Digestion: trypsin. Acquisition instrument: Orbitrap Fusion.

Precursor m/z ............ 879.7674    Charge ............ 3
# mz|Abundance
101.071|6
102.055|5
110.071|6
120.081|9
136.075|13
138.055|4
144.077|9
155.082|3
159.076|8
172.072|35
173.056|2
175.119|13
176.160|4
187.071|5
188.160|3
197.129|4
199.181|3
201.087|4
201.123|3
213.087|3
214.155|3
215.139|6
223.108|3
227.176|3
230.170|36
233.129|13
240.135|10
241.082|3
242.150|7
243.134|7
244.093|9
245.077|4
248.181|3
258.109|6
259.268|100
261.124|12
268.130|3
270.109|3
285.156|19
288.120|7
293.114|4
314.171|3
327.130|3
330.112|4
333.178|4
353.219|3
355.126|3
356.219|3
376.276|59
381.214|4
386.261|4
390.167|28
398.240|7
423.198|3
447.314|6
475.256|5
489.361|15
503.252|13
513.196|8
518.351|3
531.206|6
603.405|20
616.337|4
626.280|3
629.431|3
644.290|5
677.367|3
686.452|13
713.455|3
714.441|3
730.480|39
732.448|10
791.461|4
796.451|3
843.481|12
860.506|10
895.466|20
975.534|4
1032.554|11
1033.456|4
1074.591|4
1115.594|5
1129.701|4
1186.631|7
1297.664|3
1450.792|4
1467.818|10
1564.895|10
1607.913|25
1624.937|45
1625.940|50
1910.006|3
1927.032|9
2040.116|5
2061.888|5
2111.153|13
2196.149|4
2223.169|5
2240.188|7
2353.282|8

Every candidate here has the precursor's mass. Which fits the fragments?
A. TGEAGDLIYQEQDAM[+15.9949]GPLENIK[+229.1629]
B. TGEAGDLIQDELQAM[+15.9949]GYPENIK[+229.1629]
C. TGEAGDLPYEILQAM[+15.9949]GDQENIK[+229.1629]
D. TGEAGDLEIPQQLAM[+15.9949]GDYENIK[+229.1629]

The answer is C. The b and y ion matches total 8 for A, 8 for B, 12 for C and 8 for D.

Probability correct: 0.99
Peaks accounted for: 376.276 (y1+) | 489.361 (y2+) | 603.405 (y3+) | 732.448 (y4+) | 860.506 (y5+) | 975.534 (y6+) | 1032.554 (y7+) | 159.076 (b2+) | 288.120 (b3+) | 531.206 (b6+) | 644.290 (b7+) | 1033.456 (b10+) | 714.441 (y4-H2O+) | 843.481 (y5-NH3+) | 1115.594 (y8-CH4SO+) | 1186.631 (y9-CH4SO+) | 270.109 (b3-H2O+) | 513.196 (b6-H2O+) | 626.280 (b7-H2O+) | 244.093 (int AGD) | 258.109 (int GEA) | 356.219 (int EIL) | 390.167 (int PYE) | 503.252 (int LPYE) | 616.337 (int PYEIL) | 101.071 (immonium Q) | 102.055 (immonium E) | 136.075 (immonium Y) | 230.170 (intact tag)